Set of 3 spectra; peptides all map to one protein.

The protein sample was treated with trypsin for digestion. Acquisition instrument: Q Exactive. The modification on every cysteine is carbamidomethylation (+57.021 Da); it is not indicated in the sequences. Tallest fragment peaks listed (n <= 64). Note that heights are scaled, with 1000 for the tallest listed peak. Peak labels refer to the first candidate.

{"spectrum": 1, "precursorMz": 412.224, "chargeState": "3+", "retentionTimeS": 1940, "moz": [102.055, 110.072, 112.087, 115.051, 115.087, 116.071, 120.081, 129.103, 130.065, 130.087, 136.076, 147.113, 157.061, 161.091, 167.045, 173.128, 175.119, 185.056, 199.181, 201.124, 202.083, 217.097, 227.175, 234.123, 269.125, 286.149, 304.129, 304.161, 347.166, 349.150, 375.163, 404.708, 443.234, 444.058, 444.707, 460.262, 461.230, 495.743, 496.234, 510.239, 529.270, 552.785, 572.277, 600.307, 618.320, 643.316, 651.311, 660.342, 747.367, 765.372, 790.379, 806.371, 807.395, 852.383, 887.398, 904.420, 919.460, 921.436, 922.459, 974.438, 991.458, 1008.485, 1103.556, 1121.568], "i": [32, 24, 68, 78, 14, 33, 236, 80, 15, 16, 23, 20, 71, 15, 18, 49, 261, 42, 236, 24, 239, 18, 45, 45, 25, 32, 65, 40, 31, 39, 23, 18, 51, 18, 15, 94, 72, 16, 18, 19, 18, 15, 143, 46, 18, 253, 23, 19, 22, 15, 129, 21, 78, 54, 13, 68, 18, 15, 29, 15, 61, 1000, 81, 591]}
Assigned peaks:
immonium E: 102.055
immonium R-NH3: 112.087
immonium F: 120.081
internal LS-CO: 173.128
y1: 175.119
a2: 199.181
internal LS: 201.124
internal SN: 202.083
b2: 227.175
y2-H2O: 286.149
y2: 304.161
internal SNF: 349.150
y3-NH3: 443.234
y3: 460.262
y7^2: 461.230
y8-H2O^2: 495.743
y8-NH3^2: 496.234
y4-NH3: 572.277
y5-NH3: 643.316
y5: 660.342
y6-NH3: 790.379
y7-NH3: 904.420
y8-NH3: 991.458
y8: 1008.485
y9-H2O: 1103.556
y9: 1121.568
Leading candidate: ILSNFAERER (confidence 99%)

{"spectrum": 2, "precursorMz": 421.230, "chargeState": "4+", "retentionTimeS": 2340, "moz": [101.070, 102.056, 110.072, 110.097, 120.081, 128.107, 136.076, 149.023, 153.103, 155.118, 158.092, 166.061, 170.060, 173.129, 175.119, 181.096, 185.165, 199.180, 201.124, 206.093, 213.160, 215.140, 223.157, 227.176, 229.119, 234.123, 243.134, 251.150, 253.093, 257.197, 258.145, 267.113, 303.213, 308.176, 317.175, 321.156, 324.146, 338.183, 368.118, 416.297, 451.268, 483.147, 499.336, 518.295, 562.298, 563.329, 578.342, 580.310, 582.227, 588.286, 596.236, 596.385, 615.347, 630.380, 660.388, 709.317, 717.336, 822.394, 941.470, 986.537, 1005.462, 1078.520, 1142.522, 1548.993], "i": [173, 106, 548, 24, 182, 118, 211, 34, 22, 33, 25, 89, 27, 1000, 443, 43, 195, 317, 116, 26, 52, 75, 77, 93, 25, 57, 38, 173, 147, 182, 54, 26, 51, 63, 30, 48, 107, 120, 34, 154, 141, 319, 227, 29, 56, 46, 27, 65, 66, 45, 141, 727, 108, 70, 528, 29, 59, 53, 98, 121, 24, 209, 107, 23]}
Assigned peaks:
immonium H: 110.072
y1-NH3: 158.092
a2: 173.129
y1: 175.119
b2: 201.124
y2: 303.213
internal HDD: 368.118
y3: 416.297
internal HDDD: 483.147
y4-CH4SO: 499.336
y4: 563.329
y5-CH4SO: 596.385
y5: 660.388
y8-CH4SO: 941.470
y8: 1005.462
y9-CH4SO: 1078.520
y9: 1142.522
Leading candidate: TVLILHDDDPM[Oxidation]LKR (confidence 99%)

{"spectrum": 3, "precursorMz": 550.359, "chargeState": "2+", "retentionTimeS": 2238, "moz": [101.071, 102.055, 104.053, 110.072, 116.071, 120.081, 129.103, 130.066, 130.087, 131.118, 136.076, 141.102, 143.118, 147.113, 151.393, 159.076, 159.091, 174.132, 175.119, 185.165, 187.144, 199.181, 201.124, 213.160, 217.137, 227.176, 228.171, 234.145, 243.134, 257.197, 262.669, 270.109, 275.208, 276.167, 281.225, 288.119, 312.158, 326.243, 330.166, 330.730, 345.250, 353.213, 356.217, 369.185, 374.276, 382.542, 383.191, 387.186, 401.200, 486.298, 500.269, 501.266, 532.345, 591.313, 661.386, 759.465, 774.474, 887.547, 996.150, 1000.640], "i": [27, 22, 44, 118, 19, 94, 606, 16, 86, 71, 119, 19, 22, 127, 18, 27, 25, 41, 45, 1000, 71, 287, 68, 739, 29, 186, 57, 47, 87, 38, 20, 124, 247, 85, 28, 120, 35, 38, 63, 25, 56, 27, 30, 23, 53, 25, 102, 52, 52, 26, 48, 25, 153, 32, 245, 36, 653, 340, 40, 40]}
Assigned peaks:
immonium E: 102.055
y1-H2O: 129.103
y1-NH3: 130.087
y1: 147.113
internal SA: 159.076
a2: 185.165
internal LI-CO: 199.181
b2: 213.160
internal LI: 227.176
internal VK: 228.171
internal LE: 243.134
y2-H2O: 257.197
internal ESA-H2O: 270.109
y2: 275.208
internal ESA: 288.119
internal LES-H2O: 312.158
b3: 326.243
internal LES: 330.166
internal ILE: 356.217
y3: 374.276
internal ESAV: 387.186
internal LESA: 401.200
y5: 532.345
y6: 661.386
y7: 774.474
y8: 887.547
y9: 1000.640
Leading candidate: VLILESAVKK (confidence 99%)

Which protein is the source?
Large ribosomal subunit protein uL4 (rplD, A0A0B7H216, Treponema phagedenis).

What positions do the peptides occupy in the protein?
ILSNFAERER (141-150), TVLILHDDDPMLKR (151-164), VLILESAVKK (191-200).

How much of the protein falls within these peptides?
Coverage 16% (34/211 residues).